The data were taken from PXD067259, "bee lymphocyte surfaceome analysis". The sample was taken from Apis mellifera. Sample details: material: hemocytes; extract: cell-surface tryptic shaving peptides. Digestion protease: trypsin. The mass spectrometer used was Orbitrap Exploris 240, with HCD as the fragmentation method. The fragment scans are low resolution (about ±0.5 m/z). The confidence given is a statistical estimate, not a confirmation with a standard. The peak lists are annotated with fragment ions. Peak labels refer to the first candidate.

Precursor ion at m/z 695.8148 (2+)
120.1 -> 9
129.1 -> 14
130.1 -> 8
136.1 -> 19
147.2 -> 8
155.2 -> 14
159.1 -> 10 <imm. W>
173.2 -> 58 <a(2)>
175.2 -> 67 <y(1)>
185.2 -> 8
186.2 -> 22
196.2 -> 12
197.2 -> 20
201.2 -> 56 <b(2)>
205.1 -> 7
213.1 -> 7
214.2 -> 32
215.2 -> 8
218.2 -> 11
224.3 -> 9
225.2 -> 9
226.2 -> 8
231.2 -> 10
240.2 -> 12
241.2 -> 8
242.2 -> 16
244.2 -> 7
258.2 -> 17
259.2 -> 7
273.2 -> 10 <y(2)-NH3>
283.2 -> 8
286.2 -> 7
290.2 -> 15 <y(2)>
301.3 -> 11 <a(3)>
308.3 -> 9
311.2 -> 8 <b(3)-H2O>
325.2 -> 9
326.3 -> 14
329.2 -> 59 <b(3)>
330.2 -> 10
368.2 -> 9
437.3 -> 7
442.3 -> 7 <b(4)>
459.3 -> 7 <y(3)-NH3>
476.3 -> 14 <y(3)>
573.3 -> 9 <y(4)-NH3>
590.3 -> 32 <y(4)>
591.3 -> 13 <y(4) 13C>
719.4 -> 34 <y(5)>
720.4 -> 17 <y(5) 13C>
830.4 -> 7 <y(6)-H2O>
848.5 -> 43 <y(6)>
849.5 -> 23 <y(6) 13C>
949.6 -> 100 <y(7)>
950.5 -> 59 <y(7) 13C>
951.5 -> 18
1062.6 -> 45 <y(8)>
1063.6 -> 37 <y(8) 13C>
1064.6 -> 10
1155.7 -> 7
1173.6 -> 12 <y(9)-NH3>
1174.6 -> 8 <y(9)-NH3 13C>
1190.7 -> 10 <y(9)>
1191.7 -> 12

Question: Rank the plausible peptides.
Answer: AEQLTEENWDR (99%)